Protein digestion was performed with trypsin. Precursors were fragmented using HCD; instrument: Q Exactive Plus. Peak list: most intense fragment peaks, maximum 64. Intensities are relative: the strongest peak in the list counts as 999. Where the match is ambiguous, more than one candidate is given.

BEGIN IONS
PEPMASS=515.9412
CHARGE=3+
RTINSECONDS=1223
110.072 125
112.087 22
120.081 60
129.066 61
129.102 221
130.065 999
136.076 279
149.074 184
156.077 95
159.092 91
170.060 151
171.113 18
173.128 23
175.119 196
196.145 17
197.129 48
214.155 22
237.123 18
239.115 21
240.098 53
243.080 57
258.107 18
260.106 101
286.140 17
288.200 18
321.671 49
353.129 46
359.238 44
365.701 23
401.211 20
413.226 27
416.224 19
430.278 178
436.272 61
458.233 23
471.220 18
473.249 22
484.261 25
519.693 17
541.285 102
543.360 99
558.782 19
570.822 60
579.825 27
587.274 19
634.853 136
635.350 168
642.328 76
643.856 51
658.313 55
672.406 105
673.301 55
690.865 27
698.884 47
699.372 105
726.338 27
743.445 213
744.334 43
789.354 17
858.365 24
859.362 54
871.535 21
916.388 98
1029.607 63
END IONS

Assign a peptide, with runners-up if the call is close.
MQQEGTKAEIAAIR
Reliability: almost certain, 99%
Next best: none found

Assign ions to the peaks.
Imm-R-NH3 112.087; y1 175.119; b2-NH3 243.080; b2 260.106; y2 288.200; y3 359.238; y4 430.278; y8++ 436.272; y5 543.360; y11-H2O++ 570.822; y11++ 579.825; y12-H2O++ 634.853; y12-NH3++ 635.350; y12++ 643.856; y6 672.406; y13-H2O++ 698.884; y13-NH3++ 699.372; y7 743.445; y8 871.535; y10 1029.607
Further peaks fit a co-eluting peptide: GRISDEMVAEGPER (3+), giving y3 401.211; y4 458.233; y5 587.274; b6 658.313; b7 789.354